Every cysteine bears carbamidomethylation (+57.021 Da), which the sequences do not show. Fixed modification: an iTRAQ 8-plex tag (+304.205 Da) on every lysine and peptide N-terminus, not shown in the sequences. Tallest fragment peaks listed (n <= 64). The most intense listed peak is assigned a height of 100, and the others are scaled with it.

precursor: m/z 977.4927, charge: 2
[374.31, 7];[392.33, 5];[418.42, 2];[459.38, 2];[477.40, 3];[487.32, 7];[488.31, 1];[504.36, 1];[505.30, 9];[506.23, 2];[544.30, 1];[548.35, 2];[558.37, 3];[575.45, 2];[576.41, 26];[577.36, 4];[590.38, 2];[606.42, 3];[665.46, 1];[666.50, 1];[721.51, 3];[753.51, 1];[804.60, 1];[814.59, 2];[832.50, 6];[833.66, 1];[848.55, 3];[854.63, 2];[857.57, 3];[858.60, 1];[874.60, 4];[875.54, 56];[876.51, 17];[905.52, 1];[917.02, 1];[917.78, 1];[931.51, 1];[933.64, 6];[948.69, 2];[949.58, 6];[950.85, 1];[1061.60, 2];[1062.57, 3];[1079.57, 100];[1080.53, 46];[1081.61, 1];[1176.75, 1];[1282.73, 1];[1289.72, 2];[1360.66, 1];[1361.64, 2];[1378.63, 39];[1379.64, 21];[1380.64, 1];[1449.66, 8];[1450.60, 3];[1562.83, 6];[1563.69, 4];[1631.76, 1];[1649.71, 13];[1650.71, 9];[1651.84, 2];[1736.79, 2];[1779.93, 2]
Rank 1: SLAPSDPQTSYAQER
Estimated probability: 99%
Mods: only the fixed ones | Elemental formula: C76[13C]7H132N23[15N]O30 | Precursor mass error: -1.9 ppm | Explained intensity: 78% | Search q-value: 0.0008
Ions assigned: {"b1": 392.33, "a2": 477.40, "b2-H2O": 487.32, "b2-H2O isotope": 488.31, "b2": 505.30, "b2 isotope": 506.23, "a3": 548.35, "b3-H2O": 558.37, "b3": 576.41, "b3 isotope": 577.36, "b6-H2O": 857.57, "b6-H2O isotope": 858.60, "b6": 875.54, "b6 isotope": 876.51, "y9-NH3": 1062.57, "y9": 1079.57, "y9 isotope": 1080.53, "y12-NH3": 1361.64, "y12": 1378.63, "y12 isotope": 1379.64, "y13": 1449.66, "y13 isotope": 1450.60, "y14": 1562.83, "y14 isotope": 1563.69, "b14": 1779.93}

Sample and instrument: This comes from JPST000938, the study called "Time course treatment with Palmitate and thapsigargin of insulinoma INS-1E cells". Sample origin: Rattus rattus. Proteins digested, iTRAQ 8-plex labelled, pooled, fractionated by liquid chromatography (fractions each run separately), analysed by LC-MS/MS on LTQ Orbitrap Velos. Sample details: material: INS-1E insulinoma cells; strain: INS-1E. Protein digestion was performed with trypsin. The mass spectrometer used was LTQ Orbitrap Velos, with CID as the fragmentation method. MS2 resolution: low (0.5 m/z tolerance).